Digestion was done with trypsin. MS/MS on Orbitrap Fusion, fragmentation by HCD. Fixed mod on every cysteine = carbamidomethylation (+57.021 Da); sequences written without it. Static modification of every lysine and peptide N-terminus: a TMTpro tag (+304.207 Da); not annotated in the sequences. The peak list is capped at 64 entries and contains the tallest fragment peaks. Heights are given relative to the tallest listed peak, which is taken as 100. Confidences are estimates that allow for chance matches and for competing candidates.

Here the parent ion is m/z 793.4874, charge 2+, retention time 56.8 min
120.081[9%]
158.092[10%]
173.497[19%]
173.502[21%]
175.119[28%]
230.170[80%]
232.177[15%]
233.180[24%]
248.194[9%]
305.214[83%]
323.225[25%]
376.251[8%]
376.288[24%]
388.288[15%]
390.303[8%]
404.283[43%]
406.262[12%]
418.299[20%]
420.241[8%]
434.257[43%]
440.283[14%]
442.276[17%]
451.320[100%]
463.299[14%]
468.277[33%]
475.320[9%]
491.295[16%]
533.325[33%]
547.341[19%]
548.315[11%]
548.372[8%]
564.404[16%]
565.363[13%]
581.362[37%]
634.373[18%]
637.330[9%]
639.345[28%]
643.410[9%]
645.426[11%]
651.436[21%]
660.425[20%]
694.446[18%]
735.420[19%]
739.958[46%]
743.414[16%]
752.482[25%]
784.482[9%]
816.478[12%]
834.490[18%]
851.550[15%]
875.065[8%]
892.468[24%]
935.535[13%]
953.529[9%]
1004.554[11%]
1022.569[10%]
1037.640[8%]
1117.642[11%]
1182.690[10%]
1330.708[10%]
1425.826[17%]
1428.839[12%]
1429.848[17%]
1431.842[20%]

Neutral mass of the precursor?
(m/z − 1.00728) × 2 = 1584.960 Da.

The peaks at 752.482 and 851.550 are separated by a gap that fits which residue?
The interval measures 99.068 and matches valine (V), residue mass 99.068.

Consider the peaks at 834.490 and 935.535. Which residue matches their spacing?
Taking the difference yields 101.045, in agreement with threonine (T), residue mass 101.048.

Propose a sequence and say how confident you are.
VETTVTSLK (prob. 0.99)

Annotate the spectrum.
451.320: y1, 305.214: cleaved tag, 404.283: b1, 533.325: b2, 752.482: y4, 376.288: a1, 651.436: y3, 735.420: b4, 834.490: b5, 634.373: b3, 564.404: y2, 851.550: y5, 935.535: b6, 816.478: b5-H2O, 1117.642: b8-H2O, 1004.554: b7-H2O, 1182.690: y8, 1022.569: b7, 784.482: precursor-H2O++

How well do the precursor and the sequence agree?
The m/z should be 793.4865 in theory, so the error is +1.2 ppm.

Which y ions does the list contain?
y1, y2, y3, y4, y5 and y8.

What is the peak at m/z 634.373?
Peak m/z 634.373 -> b3: the first 3 residues (VET), charge 1+.